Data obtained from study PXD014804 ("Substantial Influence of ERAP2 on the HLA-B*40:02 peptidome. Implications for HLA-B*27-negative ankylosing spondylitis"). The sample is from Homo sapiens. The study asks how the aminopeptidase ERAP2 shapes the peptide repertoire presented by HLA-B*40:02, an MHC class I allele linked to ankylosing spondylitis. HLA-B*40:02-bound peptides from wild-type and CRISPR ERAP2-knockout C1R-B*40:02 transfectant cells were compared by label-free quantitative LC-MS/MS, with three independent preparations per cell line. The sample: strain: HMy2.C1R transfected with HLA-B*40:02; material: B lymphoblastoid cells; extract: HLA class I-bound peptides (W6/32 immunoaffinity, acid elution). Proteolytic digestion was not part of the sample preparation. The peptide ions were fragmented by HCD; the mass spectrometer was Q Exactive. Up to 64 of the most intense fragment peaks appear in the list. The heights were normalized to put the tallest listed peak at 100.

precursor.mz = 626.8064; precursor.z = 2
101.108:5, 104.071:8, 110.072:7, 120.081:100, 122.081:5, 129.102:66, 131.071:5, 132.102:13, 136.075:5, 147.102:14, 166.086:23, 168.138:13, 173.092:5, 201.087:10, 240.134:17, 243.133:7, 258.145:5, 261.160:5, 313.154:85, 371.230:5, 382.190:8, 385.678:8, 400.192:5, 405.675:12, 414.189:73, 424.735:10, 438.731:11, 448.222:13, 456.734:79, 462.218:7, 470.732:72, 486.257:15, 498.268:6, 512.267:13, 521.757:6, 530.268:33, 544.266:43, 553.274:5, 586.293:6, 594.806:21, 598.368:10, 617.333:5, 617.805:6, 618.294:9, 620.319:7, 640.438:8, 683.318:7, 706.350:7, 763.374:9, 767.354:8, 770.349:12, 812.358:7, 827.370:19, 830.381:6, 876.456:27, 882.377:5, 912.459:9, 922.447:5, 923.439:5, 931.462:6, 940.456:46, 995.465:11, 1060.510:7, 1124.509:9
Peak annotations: 101.108 a1; 110.072 Imm-H; 120.081 Imm-F; 166.086 y1; 240.134 b2-H2O; 243.133 internal EL; 258.145 b2; 261.160 internal IF; 313.154 y2; 371.230 b3; 385.678 b6^2+; 405.675 b7-NH3^2+; 414.189 b7^2+; 462.218 b8-NH3^2+; 470.732 b8^2+; 486.257 b4; 544.266 b9^2+; 594.806 prec-CH4SO^2+; 617.805 prec-H2O^2+; 618.294 prec-NH3^2+; 620.319 y5; 706.350 b6-CH4SO; 763.374 b7-CH4SO; 767.354 y6; 770.349 b6; 827.370 b7; 876.456 b8-CH4SO; 882.377 y7; 912.459 a8; 922.447 b8-H2O; 931.462 y8-CH4SO; 940.456 b8; 995.465 y8; 1060.510 y9-CH4SO; 1124.509 y9
Sequence: KELDM[Oxidation]HGIFF
Conf.: 0.99
Runners-up: none
Mods: oxidation on M5; Chemical formula: C58H85N13O16S; Precursor error: +2.0 ppm; Matched intensity: 65%; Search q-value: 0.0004; Source protein: Toll-like receptor 9 (TLR9, Q9NR96); Protein positions: 367-376; Species: Homo sapiens; Neutral mass: 1251.598 Da; Residues whose order the peaks leave open: none